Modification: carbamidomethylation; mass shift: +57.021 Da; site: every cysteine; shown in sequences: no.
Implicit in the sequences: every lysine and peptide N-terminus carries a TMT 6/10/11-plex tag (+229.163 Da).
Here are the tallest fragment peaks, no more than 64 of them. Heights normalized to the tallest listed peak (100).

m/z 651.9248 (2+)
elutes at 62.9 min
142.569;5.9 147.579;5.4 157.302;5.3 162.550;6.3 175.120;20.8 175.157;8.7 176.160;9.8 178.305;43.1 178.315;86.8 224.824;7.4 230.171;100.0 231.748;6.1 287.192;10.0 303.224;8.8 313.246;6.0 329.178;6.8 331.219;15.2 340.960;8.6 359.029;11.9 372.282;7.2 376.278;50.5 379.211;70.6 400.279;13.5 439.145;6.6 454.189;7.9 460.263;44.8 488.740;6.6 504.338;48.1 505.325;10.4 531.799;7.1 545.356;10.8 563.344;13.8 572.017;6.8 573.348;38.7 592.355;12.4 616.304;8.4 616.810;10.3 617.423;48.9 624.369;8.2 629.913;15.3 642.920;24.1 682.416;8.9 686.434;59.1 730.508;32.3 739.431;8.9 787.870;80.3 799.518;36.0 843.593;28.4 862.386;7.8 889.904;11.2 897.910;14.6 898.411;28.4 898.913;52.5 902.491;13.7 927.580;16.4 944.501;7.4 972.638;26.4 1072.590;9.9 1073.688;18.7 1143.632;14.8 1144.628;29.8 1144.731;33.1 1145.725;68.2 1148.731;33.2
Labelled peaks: 230.171 -> tag ion; 303.224 -> a1; 331.219 -> b1; 376.278 -> y1; 460.263 -> b2; 504.338 -> y2; 545.356 -> a3; 573.348 -> b3; 617.423 -> y3; 642.920 -> precursor-H2O²⁺; 686.434 -> b4; 730.508 -> y4; 799.518 -> b5; 843.593 -> y5; 927.580 -> b6; 972.638 -> y6
Possible peptides: {"TELLIQK": "85%", "TELILQK": "15%"}
Formula: C54[13C]8H109N11[15N]2O16
Monoisotopic mass: 1301.8324 Da
Matched intensity: 40%
Cleavages seen: 6 of 6
Observed mass: 1301.835 Da

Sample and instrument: The sample was prepared from Arabidopsis thaliana. The sample: strain: Col-4; material: seedlings; genotype: wild type; medium: half-strength Murashige and Skoog, 1% sucrose, agar; fraction: 5. Enzyme used for proteolysis: trypsin. The measurements used Orbitrap Fusion Lumos as the mass spectrometer and HCD for fragmentation.